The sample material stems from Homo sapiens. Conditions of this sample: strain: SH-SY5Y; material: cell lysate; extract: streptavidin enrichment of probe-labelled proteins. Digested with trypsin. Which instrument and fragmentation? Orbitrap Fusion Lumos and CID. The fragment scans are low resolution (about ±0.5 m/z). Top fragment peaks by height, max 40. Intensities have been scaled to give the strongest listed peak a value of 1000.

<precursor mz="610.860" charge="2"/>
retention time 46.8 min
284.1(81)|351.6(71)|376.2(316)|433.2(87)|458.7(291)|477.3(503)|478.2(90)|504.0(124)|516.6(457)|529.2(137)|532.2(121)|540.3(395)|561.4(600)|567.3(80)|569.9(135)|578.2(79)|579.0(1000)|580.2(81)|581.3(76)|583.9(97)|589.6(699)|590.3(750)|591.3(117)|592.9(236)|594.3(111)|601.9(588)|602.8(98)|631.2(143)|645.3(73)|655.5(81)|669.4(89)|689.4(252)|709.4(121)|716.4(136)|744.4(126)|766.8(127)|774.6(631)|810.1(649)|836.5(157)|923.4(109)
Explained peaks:
376.2	y1+ +K(+229.16)
477.3	y2+ +T
590.3	y3+ +L
689.4	y4+ +V
836.5	y5+ +M(+15.99)
923.4	y6+ +S
561.4	y8++ +PT
532.2	b5+
631.2	b6+ +V
744.4	b7+ +L
601.9	p-H2O++
478.2	y2+ isotope
591.3	y3+ isotope
Best match: VPTSM(+15.99)VLTK(+229.16)
Chance of being right: 0.99
Formula: C51[13C]4H98N11[15N]O16S; Monoisotopic mass: 1219.7049 Da; Bond coverage: 7 of 8; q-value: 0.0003; Species: Homo sapiens